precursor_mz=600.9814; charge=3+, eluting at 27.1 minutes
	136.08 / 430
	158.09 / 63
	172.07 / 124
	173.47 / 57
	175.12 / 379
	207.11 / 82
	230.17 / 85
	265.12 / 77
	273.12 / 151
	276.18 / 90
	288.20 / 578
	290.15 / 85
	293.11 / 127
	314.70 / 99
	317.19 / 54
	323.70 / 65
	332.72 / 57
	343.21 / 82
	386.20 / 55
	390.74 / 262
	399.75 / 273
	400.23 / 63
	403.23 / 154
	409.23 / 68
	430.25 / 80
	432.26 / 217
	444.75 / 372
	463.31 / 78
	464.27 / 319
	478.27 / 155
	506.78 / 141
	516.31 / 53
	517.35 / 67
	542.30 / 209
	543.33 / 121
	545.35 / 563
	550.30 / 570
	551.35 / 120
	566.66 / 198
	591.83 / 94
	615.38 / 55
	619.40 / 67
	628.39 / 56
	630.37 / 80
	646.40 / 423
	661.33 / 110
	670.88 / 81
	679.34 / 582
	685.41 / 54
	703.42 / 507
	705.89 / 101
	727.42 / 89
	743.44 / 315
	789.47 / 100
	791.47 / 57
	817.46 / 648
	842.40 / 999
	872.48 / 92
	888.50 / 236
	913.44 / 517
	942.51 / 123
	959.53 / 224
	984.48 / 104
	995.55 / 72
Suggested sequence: (+229.16)-TTLTGNAAYEFLDR
Match confidence: 0.99
Modifications: a TMT 6/10/11-plex tag on the N-terminus
Elemental formula: C77[13C]4H126N19[15N]O26
Error: -1.8 ppm
Matched intensity: 62%
Protein match: Mitochondrial ribosomal protein l7-like protein (CTHT_0062090, G0SE17)
Position in protein: 252-265
Neutral mass: 1799.922 Da
Order taken from the database: T1-T2
Annotation: 175.12 [y(1)] | 290.15 [y(2)] | 403.23 [y(3)] | 550.30 [y(4)] | 679.34 [y(5)] | 842.40 [y(6)] | 913.44 [y(7)] | 984.48 [y(8)] | 432.26 [b(2)] | 545.35 [b(3)] | 646.40 [b(4)] | 703.42 [b(5)] | 817.46 [b(6)] | 888.50 [b(7)] | 959.53 [b(8)] | 158.09 [y(1)-NH3] | 273.12 [y(2)-NH3] | 386.20 [y(3)-NH3] | 661.33 [y(5)-H2O] | 628.39 [b(4)-H2O] | 685.41 [b(5)-H2O] | 942.51 [b(8)-NH3] | 517.35 [a(3)] | 789.47 [a(6)] | 172.07 [internal GN] | 265.12 [internal YE-CO] | 293.11 [internal YE] | 136.08 [Y immonium] | 230.17 [tag ion]

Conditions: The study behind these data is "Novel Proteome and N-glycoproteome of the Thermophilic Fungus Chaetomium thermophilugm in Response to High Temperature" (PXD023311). This one is from Thermochaetoides thermophila. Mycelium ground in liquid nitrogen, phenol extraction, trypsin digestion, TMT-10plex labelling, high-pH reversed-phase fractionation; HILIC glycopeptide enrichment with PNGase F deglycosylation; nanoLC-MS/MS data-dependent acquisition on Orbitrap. Conditions of this sample: strain: CGMCC 3.17990; material: mycelium; medium: CCM medium; time: 3 days growth; temperature: 30, 50 and 55 °C mixed in one TMT set; fraction: 2. Proteolysis was carried out with trypsin. How were the spectra acquired? On Q Exactive Plus, using HCD.